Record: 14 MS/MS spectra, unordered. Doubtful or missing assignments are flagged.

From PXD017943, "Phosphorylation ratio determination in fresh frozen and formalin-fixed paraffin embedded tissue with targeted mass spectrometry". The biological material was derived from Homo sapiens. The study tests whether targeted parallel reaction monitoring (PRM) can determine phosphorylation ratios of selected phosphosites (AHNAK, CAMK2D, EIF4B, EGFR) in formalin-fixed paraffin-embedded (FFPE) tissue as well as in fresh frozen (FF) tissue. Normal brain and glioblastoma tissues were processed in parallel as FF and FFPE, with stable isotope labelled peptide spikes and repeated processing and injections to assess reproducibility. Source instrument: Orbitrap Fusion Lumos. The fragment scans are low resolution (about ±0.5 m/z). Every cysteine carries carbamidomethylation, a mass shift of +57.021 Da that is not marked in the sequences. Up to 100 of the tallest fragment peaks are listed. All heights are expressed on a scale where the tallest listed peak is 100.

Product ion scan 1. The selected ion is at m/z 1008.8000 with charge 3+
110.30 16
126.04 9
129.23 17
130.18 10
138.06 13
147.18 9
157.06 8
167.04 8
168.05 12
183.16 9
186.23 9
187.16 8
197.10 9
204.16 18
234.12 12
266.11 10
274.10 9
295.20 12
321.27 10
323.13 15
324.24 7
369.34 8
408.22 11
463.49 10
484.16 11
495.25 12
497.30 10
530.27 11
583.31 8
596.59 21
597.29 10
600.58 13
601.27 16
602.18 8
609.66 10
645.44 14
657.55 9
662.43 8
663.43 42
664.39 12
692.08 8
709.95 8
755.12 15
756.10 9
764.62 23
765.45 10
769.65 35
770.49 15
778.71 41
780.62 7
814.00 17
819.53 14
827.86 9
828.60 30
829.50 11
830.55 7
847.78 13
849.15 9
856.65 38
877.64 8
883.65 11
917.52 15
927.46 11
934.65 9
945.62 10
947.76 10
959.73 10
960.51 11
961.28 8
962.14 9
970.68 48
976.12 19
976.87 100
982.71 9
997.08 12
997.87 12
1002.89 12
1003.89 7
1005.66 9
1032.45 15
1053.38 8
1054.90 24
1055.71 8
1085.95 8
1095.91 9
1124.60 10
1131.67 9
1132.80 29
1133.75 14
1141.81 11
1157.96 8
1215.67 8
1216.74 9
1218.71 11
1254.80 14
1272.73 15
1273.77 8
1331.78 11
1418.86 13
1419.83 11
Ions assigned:
m/z 147.18: y1
m/z 234.12: y2
m/z 321.27: y3
m/z 408.22: y4
m/z 495.25: y5
m/z 663.43: y7
m/z 947.76: y19++
m/z 530.27: b4
m/z 601.27: b5
m/z 945.62: b8
m/z 1131.67: b10
m/z 1218.71: b11
m/z 1331.78: b12
m/z 1418.86: b13
m/z 709.95: b13++
m/z 778.71: b14++
m/z 827.86: b15++
m/z 856.65: b16++
m/z 1054.90: b20++
m/z 645.44: y7-H2O
m/z 1215.67: y13-H3PO4
m/z 755.12: y16-H3PO4++
m/z 583.31: b5-H2O
m/z 769.65: b14-H2O++
m/z 1132.80: b22-H3PO4++
m/z 129.23: a1 or y1-H2O
m/z 657.55: y13++ or b12-H2O++
m/z 917.52: y9 or a8
m/z 997.08: y20++ or b19++
m/z 1032.45: y10 or b9
m/z 1216.74: y12 or b24-H3PO4++
m/z 110.30: Imm-H
m/z 602.18: b5 iso1
m/z 664.39: y7 iso1
m/z 1419.83: b13 iso1
Peptide: RFPEAPSCSVSISHVGPIADSS(+79.97)PASSSSK - 0.95
Precursor mass error: +2.8 ppm
Bond coverage: 17 of 28

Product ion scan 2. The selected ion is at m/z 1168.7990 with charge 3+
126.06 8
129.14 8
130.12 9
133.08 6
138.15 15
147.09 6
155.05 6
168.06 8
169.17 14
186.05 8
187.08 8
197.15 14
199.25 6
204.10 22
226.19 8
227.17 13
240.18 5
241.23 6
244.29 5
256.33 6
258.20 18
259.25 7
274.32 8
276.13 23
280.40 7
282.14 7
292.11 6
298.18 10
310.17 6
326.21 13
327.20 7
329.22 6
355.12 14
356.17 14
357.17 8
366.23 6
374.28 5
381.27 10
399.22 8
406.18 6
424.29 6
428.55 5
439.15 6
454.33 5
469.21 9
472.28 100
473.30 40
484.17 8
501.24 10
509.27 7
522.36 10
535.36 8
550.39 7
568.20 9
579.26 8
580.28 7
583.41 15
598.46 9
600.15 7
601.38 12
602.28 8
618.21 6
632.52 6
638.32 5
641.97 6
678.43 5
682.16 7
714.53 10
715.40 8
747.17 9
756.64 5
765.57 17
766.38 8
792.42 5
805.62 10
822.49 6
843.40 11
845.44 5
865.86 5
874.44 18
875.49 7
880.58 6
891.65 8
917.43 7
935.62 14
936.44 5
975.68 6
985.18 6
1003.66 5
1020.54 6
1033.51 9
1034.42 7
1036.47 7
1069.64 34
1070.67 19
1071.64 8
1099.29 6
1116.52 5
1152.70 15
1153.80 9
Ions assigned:
m/z 147.09: y1
m/z 276.13: y2
m/z 472.28: y4
m/z 601.38: y5
m/z 714.53: y6
m/z 843.40: y7
m/z 1069.64: y9
m/z 1020.54: y17++
m/z 155.05: b2
m/z 226.19: b3
m/z 355.12: b4
m/z 1033.51: b10
m/z 129.14: y1-H2O
m/z 130.12: y1-NH3
m/z 258.20: y2-H2O
m/z 583.41: y5-H2O
m/z 1036.47: b11-H3PO4
m/z 473.30: y4 iso1
m/z 1070.67: y9 iso1
Peptide: GPAES(+79.97)PDEGITTTEGEGECEQT(+79.97)PEELEPVEK - 0.85
Precursor mass error: +0.4 ppm
Bond coverage: 12 of 30

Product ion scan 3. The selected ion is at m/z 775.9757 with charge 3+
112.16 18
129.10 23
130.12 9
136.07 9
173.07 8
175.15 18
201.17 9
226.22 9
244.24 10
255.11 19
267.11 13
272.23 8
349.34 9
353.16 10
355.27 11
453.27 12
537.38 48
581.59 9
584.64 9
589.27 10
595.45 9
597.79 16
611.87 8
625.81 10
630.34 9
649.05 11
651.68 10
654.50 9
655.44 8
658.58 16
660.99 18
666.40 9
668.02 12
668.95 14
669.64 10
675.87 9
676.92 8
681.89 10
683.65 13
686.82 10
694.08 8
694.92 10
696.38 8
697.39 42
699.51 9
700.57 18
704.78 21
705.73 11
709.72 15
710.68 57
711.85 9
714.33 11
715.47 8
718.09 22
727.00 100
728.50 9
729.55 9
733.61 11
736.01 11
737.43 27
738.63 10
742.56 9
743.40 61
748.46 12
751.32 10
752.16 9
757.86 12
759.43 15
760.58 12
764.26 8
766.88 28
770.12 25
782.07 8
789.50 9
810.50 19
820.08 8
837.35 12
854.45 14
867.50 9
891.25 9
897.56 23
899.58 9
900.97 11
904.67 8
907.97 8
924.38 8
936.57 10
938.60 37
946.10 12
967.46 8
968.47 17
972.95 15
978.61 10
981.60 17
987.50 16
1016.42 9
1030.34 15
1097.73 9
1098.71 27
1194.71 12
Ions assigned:
m/z 175.15: y1
m/z 537.38: y4
m/z 697.39: y5
m/z 810.50: y6
m/z 897.56: y7
m/z 968.47: y8
m/z 1194.71: y10
m/z 597.79: y10++
m/z 987.50: y17++
m/z 129.10: b2
m/z 353.16: b4
m/z 938.60: y17-H3PO4++
m/z 666.40: b14-H3PO4++
m/z 743.40: prec-H3PO4+++
m/z 136.07: Imm-Y
Peptide: AGGS(+79.97)PASYHGS(+79.97)PEASLCPQHR - 0.90; or AGGS(+79.97)PAS(+79.97)YHGSPEASLCPQHR - 0.05
Precursor mass error: +0.8 ppm
Bond coverage: 9 of 20

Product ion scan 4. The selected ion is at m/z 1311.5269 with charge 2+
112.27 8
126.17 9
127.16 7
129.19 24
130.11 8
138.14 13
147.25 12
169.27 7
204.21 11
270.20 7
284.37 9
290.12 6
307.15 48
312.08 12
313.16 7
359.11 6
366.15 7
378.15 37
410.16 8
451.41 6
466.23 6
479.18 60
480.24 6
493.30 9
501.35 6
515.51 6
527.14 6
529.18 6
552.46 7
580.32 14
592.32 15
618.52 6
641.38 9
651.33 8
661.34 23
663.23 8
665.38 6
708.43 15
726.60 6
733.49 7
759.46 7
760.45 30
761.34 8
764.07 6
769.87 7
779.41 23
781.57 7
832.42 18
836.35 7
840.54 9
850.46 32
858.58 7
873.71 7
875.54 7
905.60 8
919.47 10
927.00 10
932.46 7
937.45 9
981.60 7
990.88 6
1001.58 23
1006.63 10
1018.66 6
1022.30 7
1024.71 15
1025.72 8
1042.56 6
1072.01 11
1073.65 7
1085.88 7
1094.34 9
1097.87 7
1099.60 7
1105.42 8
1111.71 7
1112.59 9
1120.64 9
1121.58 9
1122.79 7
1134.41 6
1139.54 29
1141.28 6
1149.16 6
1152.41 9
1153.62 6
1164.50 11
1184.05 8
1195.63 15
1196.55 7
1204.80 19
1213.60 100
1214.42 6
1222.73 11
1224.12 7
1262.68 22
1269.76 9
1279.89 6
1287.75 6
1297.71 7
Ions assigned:
m/z 147.25: y1
m/z 307.15: y2
m/z 378.15: y3
m/z 479.18: y4
m/z 592.32: y5
m/z 759.46: y6
m/z 493.30: b5
m/z 580.32: b6
m/z 708.43: b7
m/z 779.41: b8
m/z 850.46: b9
m/z 937.45: b10
m/z 1139.54: b12
m/z 1297.71: b14
m/z 129.19: y1-H2O
m/z 290.12: y2-NH3
m/z 661.34: y6-H3PO4
m/z 760.45: y7-H3PO4
m/z 875.54: y8-H3PO4
m/z 1042.56: y9-H3PO4
m/z 1099.60: y10-H3PO4
m/z 169.27: b2-NH3
m/z 832.42: b9-H2O
m/z 919.47: b10-H2O
m/z 1262.68: prec-H3PO4++
m/z 480.24: y4 iso1
Peptide: KGGSYSQAASSDSAQGS(+79.97)DVS(+79.97)LTACK - 0.90; or KGGSYSQAASSDS(+79.97)AQGSDVS(+79.97)LTACK - 0.10
Precursor mass error: +1.5 ppm
Bond coverage: 14 of 24

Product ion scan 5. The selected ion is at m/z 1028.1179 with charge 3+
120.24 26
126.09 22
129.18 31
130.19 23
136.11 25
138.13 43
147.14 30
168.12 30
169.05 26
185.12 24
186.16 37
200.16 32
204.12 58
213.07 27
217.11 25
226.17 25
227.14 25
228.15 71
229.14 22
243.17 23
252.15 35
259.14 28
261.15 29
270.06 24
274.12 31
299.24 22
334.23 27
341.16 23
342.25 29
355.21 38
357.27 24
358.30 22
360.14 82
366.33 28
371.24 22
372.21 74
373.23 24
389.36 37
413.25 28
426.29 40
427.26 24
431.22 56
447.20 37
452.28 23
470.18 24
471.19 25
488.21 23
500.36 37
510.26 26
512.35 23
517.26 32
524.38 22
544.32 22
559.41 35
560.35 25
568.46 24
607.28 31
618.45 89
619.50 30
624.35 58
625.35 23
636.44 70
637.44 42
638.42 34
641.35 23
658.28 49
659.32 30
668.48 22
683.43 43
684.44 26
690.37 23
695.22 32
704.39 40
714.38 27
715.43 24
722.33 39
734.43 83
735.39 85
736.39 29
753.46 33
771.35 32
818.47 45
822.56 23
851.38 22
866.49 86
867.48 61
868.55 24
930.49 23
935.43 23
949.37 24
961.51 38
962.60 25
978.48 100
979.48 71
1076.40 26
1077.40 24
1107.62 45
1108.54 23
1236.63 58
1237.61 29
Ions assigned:
m/z 147.14: y1
m/z 389.36: y3
m/z 517.26: y4
m/z 618.45: y5
m/z 818.47: y7
m/z 1107.62: y9
m/z 1236.63: y10
m/z 722.33: b6
m/z 1076.40: b9
m/z 129.18: y1-H2O
m/z 243.17: y2-H2O
m/z 371.24: y3-H2O
m/z 510.26: b5-H3PO4
m/z 624.35: b6-H3PO4
m/z 930.49: b8-H2O
m/z 261.15: y2 or b2-H2O
m/z 978.48: y8 or b9-H3PO4
m/z 120.24: Imm-F
m/z 619.50: y5 iso1
m/z 625.35: b6-H3PO4 iso1
m/z 1108.54: y9 iso1
m/z 1237.61: y10 iso1
Peptide: T(+79.97)PDVDNPEQPFDALNIEECSLTQQNK - 0.99
Precursor mass error: +1.4 ppm
Bond coverage: 9 of 25

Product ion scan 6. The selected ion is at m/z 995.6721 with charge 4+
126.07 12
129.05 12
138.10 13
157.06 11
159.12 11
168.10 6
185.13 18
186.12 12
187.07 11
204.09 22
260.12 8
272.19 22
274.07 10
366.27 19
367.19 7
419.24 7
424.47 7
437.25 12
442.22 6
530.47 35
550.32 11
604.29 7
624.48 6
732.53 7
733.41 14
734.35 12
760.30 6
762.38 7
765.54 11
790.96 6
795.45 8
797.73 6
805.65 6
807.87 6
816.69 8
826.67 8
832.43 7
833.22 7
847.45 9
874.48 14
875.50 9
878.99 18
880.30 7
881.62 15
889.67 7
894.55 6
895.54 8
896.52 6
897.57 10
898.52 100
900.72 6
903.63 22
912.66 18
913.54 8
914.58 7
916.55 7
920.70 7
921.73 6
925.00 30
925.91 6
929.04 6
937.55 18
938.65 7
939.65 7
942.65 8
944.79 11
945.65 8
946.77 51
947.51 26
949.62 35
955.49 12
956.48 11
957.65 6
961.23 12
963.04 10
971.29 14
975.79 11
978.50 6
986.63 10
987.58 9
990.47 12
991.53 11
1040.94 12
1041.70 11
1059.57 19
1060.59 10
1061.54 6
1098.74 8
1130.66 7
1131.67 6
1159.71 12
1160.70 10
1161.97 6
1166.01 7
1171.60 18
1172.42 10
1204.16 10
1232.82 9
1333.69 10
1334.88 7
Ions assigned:
m/z 419.24: y3
m/z 604.29: y5
m/z 732.53: y6
m/z 847.45: y7
m/z 424.47: y7++
m/z 1059.57: y9
m/z 530.47: y9++
m/z 832.43: y15++
m/z 912.66: y16++
m/z 990.47: y18++
m/z 1040.94: y19++
m/z 1098.74: y20++
m/z 157.06: y1-H2O
m/z 159.12: a2
m/z 971.29: prec-H3PO4++++
m/z 1060.59: y9 iso1
Peptide: VSPS(+79.97)PSQESLSSSKSDTDTGVCSGTDEDPDDKNAPFR - 0.25; or VSPSPSQESLSSSKS(+79.97)DTDTGVCSGTDEDPDDKNAPFR - 0.10; or VSPSPS(+79.97)QESLSSSKSDTDTGVCSGTDEDPDDKNAPFR - 0.10; or VSPSPSQESLSS(+79.97)SKSDTDTGVCSGTDEDPDDKNAPFR - 0.10

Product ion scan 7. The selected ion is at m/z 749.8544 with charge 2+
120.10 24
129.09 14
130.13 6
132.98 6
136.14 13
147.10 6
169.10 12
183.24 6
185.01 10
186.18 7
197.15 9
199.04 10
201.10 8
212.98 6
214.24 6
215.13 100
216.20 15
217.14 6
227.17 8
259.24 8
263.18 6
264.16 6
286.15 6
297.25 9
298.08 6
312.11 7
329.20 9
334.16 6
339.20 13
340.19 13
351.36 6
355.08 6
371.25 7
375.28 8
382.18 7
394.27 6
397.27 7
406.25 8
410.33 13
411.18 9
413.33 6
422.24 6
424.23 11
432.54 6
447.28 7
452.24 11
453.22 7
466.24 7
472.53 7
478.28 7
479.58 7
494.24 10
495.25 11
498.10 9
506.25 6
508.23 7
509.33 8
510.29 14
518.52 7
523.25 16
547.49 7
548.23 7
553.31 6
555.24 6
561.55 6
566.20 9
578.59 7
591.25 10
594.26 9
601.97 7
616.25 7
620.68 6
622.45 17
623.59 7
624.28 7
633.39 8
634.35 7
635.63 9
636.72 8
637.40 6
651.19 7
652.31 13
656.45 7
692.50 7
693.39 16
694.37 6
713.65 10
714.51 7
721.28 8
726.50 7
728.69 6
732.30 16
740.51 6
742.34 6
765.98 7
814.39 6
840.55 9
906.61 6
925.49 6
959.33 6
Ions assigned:
m/z 215.13: y2
m/z 375.28: y3
m/z 508.23: b5
m/z 197.15: y2-H2O
m/z 297.25: b4-H3PO4
m/z 410.33: b5-H3PO4
m/z 523.25: b6-H3PO4
m/z 622.45: b7-H3PO4
m/z 693.39: b8-H3PO4
m/z 840.55: b9-H3PO4
m/z 120.10: Imm-F
m/z 623.59: b7-H3PO4 iso1
m/z 694.37: b8-H3PO4 iso1
Peptide: LGGS(+79.97)LIVAFEGCPV - 0.99
Precursor mass error: +0.3 ppm
Bond coverage: 3 of 13

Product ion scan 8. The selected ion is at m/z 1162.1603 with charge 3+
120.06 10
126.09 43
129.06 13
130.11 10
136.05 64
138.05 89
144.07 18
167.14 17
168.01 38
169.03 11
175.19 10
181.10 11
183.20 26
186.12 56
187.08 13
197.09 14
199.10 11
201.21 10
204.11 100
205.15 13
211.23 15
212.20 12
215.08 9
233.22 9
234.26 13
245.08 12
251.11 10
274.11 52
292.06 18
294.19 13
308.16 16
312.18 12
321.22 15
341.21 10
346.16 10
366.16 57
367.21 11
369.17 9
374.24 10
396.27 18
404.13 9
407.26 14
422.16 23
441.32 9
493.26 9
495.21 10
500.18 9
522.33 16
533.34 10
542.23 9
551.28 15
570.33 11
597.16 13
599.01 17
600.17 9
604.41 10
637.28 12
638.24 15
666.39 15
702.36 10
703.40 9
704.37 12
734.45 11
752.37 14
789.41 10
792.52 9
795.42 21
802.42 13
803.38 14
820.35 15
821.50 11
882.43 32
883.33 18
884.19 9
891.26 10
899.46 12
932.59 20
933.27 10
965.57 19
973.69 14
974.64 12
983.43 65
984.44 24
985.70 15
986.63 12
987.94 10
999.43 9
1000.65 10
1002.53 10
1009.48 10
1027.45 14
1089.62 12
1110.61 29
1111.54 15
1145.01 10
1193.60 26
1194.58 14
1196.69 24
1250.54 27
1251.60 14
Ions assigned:
m/z 234.26: y2
m/z 321.22: y3
m/z 422.16: y4
m/z 551.28: y5
m/z 666.39: y6
m/z 795.42: y7
m/z 882.43: y8
m/z 983.43: y9
m/z 1193.60: y11
m/z 1250.54: y12
m/z 932.59: y17++
m/z 251.11: b2
m/z 126.09: b2++
m/z 820.35: b7
m/z 493.26: b4-H2O
m/z 802.42: b7-H2O
m/z 120.06: Imm-F
m/z 136.05: Imm-Y
m/z 883.33: y8 iso1
m/z 984.44: y9 iso1
m/z 1194.58: y11 iso1
Peptide: YSYPPLVDDDFQT(+79.97)PLCENGPITSEDETSSK - 0.98
Precursor mass error: +0.0 ppm
Bond coverage: 13 of 29

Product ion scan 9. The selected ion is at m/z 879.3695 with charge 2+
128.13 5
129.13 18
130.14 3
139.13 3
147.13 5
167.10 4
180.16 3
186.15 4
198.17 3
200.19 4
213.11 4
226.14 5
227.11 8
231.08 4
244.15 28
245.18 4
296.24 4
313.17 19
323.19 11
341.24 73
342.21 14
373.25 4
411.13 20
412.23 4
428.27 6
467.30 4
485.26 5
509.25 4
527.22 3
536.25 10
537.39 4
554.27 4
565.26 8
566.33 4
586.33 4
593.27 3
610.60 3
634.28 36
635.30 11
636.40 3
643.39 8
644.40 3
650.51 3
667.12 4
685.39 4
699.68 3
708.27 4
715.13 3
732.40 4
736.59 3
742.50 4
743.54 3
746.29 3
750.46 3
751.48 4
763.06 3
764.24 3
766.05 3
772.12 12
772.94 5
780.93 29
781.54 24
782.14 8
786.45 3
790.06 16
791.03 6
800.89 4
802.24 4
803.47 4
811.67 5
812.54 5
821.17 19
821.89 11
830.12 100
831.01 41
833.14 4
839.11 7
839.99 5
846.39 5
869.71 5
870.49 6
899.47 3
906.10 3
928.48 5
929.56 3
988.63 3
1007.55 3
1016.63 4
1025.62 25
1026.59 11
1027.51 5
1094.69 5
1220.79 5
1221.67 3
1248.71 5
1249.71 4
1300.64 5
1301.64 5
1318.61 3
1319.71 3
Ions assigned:
m/z 200.19: b2
m/z 428.27: b5
m/z 586.33: b7
m/z 643.39: b8
m/z 928.48: b11
m/z 244.15: y2-H3PO4
m/z 485.26: y3-NH3
m/z 732.40: y6-H3PO4
m/z 296.24: b3-H2O
m/z 411.13: b5-NH3
m/z 412.23: b5-NH3 iso1
m/z 644.40: b8 iso1
m/z 929.56: b11 iso1
Peptide: QANGGASGATIVNDCS(+79.97)R - 0.85; or QANGGASGAT(+79.97)IVNDCSR - 0.05
Precursor mass error: +2.5 ppm
Bond coverage: 5 of 16

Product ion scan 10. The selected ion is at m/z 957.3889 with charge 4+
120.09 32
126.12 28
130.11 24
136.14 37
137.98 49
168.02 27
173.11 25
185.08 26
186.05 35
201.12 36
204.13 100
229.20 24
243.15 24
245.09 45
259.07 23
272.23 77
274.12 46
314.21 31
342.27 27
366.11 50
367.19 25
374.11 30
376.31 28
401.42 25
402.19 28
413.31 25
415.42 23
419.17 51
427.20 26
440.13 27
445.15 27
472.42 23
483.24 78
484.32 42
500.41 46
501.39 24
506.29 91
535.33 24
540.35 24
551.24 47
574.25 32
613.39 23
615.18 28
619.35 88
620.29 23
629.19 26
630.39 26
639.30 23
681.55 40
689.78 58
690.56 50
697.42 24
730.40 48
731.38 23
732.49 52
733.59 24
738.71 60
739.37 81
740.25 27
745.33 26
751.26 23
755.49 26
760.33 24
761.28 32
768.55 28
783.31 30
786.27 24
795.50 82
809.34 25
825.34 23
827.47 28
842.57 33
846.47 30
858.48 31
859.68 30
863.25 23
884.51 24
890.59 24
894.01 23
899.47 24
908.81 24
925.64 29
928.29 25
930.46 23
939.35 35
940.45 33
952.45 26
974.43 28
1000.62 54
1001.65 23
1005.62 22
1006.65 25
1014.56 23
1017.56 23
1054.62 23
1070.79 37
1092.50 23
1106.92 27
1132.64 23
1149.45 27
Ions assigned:
m/z 272.23: y2
m/z 419.17: y3
m/z 506.29: y4
m/z 619.35: y5
m/z 732.49: y6
m/z 846.47: y7
m/z 1000.62: y9
m/z 201.12: b2
m/z 445.15: b4
m/z 574.25: b5
m/z 863.25: b7
m/z 1092.50: b9
m/z 1149.45: b10
m/z 890.59: y16-H3PO4++
m/z 427.20: b4-H2O
m/z 173.11: a2
m/z 120.09: Imm-F
m/z 136.14: Imm-Y
m/z 620.29: y5 iso1
m/z 733.59: y6 iso1
m/z 1001.65: y9 iso1
Peptide: AEDEECENDGVGGNLLCSYGT(+79.97)PPDS(+79.97)PGNLLSFPR - 0.45; or AEDEECENDGVGGNLLCS(+79.97)YGTPPDS(+79.97)PGNLLSFPR - 0.35; or AEDEECENDGVGGNLLCSY(+79.97)GTPPDS(+79.97)PGNLLSFPR - 0.20

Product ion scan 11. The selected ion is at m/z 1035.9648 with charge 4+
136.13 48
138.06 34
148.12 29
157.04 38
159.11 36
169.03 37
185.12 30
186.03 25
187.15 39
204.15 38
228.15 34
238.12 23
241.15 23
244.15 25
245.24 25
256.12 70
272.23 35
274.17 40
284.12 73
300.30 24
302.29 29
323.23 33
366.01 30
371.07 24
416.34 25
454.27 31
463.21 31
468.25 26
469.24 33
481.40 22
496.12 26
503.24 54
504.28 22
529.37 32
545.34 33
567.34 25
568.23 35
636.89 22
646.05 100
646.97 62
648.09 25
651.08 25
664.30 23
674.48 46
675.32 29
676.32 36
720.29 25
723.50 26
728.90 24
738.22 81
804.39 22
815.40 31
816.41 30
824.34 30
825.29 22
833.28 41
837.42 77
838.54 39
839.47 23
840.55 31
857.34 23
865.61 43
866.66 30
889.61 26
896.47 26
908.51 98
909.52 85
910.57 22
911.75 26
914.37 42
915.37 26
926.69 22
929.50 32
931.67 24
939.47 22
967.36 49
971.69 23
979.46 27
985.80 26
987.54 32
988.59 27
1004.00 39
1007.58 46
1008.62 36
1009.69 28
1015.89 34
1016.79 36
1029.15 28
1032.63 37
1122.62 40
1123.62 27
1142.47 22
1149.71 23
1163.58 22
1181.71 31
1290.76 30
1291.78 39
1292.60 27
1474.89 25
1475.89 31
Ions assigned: no assignments
Peptide: no confident match

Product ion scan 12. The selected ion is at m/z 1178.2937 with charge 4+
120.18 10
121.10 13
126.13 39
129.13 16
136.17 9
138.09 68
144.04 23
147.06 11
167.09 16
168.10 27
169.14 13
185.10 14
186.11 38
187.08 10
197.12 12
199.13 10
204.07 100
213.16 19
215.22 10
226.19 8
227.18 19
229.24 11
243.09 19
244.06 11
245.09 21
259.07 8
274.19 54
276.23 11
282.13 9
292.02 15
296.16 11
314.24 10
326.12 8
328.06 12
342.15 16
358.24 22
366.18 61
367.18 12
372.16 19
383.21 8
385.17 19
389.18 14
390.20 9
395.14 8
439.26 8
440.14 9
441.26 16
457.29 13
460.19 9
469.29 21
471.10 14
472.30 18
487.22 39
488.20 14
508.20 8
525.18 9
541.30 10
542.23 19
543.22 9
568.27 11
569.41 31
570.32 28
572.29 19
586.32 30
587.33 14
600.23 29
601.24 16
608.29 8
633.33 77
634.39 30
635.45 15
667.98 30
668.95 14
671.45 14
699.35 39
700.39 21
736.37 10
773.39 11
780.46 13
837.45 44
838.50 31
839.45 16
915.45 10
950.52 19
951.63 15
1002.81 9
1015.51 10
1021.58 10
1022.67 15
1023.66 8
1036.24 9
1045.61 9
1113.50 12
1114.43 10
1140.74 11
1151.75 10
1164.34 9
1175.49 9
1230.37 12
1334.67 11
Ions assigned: no assignments
Peptide: unidentified

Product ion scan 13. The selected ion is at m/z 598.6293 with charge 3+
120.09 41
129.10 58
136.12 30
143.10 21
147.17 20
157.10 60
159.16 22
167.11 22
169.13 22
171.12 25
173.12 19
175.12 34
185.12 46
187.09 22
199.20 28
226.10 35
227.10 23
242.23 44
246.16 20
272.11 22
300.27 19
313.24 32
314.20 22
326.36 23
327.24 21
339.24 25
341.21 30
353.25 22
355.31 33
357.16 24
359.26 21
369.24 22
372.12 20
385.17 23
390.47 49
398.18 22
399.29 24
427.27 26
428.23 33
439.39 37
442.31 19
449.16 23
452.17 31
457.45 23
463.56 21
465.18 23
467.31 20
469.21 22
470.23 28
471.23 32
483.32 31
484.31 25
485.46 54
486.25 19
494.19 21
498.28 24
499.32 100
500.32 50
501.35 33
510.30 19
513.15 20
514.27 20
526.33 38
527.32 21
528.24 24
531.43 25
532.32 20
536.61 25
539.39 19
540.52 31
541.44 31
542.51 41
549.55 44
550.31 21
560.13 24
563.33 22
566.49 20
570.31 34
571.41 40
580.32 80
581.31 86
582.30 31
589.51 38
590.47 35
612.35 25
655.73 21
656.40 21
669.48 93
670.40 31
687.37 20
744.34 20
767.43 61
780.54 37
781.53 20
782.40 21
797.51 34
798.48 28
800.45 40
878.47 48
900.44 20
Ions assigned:
m/z 175.12: y1
m/z 246.16: y2
m/z 359.26: y3
m/z 767.43: y7
m/z 185.12: b2
m/z 242.23: b3
m/z 398.18: b5
m/z 372.12: b9++
m/z 800.45: b10
m/z 499.32: y5-H3PO4
m/z 612.35: y6-H3PO4
m/z 797.51: y8-H3PO4
m/z 782.40: b10-H2O
m/z 427.27: a6
m/z 157.10: a2 or y1-H2O
m/z 341.21: b4 or y3-H2O
m/z 669.48: y7-H3PO4 or b16-H3PO4++
Peptide: ALGVGGAGCGVQGLAS(+79.97)LAR - 0.99
Precursor mass error: +0.3 ppm
Bond coverage: 9 of 18

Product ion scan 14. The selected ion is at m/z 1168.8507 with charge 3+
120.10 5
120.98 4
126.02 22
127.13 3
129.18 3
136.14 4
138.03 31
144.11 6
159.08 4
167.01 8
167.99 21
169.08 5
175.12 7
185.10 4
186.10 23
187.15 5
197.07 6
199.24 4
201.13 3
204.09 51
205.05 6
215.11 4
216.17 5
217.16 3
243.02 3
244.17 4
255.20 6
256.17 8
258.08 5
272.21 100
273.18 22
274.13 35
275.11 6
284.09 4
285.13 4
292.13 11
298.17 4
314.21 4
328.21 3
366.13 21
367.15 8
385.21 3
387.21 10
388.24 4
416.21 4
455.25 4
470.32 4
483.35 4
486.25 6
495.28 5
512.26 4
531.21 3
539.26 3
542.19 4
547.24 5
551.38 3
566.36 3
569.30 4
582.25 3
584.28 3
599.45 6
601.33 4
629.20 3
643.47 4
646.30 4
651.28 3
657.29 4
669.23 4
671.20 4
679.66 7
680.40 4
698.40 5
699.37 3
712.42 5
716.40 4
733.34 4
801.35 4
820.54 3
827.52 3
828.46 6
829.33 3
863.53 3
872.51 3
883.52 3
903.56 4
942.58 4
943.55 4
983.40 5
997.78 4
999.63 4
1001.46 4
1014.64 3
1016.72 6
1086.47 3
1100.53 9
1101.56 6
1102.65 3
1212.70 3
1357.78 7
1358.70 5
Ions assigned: no assignments
Peptide: unidentified